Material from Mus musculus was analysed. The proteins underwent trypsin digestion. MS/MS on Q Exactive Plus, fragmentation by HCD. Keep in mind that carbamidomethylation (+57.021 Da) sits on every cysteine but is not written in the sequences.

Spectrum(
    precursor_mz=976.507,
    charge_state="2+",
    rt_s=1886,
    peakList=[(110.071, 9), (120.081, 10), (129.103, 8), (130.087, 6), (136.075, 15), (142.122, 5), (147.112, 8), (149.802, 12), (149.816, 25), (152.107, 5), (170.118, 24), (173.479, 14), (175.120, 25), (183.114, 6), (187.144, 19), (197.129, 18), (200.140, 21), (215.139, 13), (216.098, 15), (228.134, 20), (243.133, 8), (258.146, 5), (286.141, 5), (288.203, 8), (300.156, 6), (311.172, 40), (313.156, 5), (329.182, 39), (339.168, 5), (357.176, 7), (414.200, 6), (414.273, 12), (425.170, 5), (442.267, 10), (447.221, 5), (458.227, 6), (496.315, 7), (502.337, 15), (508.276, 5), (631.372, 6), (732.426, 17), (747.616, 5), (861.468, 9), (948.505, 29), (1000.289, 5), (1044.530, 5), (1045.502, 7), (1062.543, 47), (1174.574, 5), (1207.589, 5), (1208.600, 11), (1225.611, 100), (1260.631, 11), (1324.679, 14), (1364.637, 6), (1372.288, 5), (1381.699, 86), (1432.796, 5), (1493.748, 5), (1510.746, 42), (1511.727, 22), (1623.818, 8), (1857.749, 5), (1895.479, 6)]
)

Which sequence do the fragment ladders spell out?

A neutral mass of 1950.999 Da follows from the precursor at m/z 976.507 with charge 2+.

With water plus a proton (19.018) as the starting point, the y ladder from the C-terminus reads:
y1 175.120: +156.102 = R
y2 288.203: +113.083 = L/I
y? 502.337: +214.134 = a gap (could be L/I + T, in either order)
y? 631.372: +129.035 = E
y? 732.426: +101.054 = T
y? 861.468: +129.042 = E
y? 948.505: +87.037 = S
y? 1062.543: +114.038 = N
y? 1225.611: +163.068 = Y
y? 1324.679: +99.068 = V
y? 1381.699: +57.020 = G
y? 1510.746: +129.047 = E
y? 1623.818: +113.072 = L/I
Difference between MH+ and the last y ion: 328.19 = a gap, not read here

The b-ion series, read from the N-terminus, with a start of 1.007 (one proton):
b2 215.139: +214.132 = a gap (could be L/I + T, in either order)
b3 329.182: +114.043 = N
b4 442.267: +113.085 = L/I

Combined: <gap 214.132>NLEGVYNSETE<gap 214.134>LR. These steps give only the mass of each gap. L stands for leucine or isoleucine, which have the same mass.

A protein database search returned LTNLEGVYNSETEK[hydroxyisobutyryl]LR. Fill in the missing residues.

214.132 Da is LT, whose residues add up to 214.132.
214.134 Da is K[hydroxyisobutyryl], whose residues add up to 214.132.
Its calculated mass is 1950.990 Da, and the precursor gives 1950.999.

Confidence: 0.90
Fragment annotation: y1 (175.120), y2 (288.203), y3 (502.337), y4 (631.372), y5 (732.426), y6 (861.468), y7 (948.505), y8 (1062.543), y9 (1225.611), y10 (1324.679), y11 (1381.699), y12 (1510.746), y13 (1623.818), b2 (215.139), b3 (329.182), b4 (442.267), y8-H2O (1044.530), y9-H2O (1207.589), b2-H2O (197.129), b3-H2O (311.172), a2 (187.144), a4 (414.273), internal NL-CO (200.140), internal TN (216.098), internal NL (228.134), internal LE (243.133), internal EGV (286.141), internal LEG (300.156), internal NLE-H2O (339.168), internal NLE (357.176), internal NLEG (414.200), internal TNLE (458.227), imm Y (136.075)